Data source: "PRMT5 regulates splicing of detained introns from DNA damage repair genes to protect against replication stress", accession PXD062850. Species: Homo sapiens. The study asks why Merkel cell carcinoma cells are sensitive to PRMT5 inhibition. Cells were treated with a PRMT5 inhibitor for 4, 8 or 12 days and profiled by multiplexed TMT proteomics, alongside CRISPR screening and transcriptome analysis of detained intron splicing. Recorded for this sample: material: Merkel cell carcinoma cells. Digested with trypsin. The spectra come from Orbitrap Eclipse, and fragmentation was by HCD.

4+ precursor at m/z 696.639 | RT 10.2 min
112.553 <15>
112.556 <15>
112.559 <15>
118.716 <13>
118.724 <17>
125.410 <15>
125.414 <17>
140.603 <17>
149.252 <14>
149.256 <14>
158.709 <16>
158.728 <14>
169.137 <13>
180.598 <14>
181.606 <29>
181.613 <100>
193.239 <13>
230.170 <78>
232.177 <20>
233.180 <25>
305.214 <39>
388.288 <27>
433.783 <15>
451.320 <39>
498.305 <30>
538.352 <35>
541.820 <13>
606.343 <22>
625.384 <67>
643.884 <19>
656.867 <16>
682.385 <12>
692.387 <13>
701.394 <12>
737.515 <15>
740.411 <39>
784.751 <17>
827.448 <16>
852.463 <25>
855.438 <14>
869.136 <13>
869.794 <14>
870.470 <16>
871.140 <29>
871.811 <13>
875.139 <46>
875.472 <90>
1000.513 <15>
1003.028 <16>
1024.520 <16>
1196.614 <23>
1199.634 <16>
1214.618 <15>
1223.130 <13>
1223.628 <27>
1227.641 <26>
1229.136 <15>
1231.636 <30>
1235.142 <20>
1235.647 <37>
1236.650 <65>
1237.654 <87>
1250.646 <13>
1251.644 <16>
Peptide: [TMTpro]-K[TMTpro]EESETANK[TMTpro]NDSSK[TMTpro] [probable]
Modified residues: a TMTpro tag on the N-terminus, a TMTpro tag on K1, a TMTpro tag on K9 and a TMTpro tag on K14 | Chemical formula: C93[13C]28H203N23[15N]8O41 | Explained intensity: 22% | Bonds covered: 12 of 13 | Order taken from the database: K9-N10
Annotated peaks:
m/z 451.320: y1
m/z 538.352: y2
m/z 625.384: y3
m/z 740.411: y4
m/z 643.884: y6^2
m/z 737.515: b1
m/z 433.783: b2^2
m/z 498.305: b3^2
m/z 541.820: b4^2
m/z 606.343: b5^2
m/z 656.867: b6^2
m/z 692.387: b7^2
m/z 305.214: tag ion